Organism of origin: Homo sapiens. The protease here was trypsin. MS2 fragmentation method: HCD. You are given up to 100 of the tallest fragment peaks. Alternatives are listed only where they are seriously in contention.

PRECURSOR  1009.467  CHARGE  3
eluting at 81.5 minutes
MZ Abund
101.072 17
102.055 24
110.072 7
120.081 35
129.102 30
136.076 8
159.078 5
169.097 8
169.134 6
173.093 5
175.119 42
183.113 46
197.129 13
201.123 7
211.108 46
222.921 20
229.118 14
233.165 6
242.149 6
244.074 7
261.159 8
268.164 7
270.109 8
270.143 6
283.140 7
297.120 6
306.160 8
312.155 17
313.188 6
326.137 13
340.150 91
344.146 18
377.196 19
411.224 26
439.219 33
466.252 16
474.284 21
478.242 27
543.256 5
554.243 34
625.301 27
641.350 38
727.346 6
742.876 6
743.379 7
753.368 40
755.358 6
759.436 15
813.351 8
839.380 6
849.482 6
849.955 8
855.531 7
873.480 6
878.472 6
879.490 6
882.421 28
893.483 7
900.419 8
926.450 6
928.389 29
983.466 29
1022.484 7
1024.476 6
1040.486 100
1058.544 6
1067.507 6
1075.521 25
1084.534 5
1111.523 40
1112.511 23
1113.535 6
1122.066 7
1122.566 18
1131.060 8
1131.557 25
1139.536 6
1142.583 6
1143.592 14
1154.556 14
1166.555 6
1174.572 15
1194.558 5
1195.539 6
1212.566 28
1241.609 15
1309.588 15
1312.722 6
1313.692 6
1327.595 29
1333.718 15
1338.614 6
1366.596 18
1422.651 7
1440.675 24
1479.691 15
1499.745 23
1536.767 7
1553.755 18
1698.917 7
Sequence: [+42.0106]-QVEVDAQQC[+57.0215]MLEILDTAGTEQFTAMR
Confidence: almost certain, 99%
Modifications: acetylation on the N-terminus and carbamidomethylation on C9 | Chemical formula: C126H204N34O46S3 | Calculated mass: 3025.3831 Da | Share of listed intensity explained: 37% | Bond coverage: 15 of 25 | Neutral mass: 3025.379 Da | Residues whose order the peaks leave open: Q1-V2, E3-E12
Fragment annotation: 175.119 = y1; 306.160 = y2; 377.196 = y3; 478.242 = y4; 625.301 = y5; 753.368 = y6; 882.421 = y7; 983.466 = y8; 1040.486 = y9; 1111.523 = y10; 1212.566 = y11; 1327.595 = y12; 1440.675 = y13; 1553.755 = y14; 270.143 = b2; 1022.484 = y9-H2O; 1194.558 = y11-H2O; 1195.539 = y11-NH3; 1309.588 = y12-H2O; 1422.651 = y13-H2O; 242.149 = a2; 344.146 = int EVD; 101.072 = Imm-Q; 102.055 = Imm-E; 120.081 = Imm-F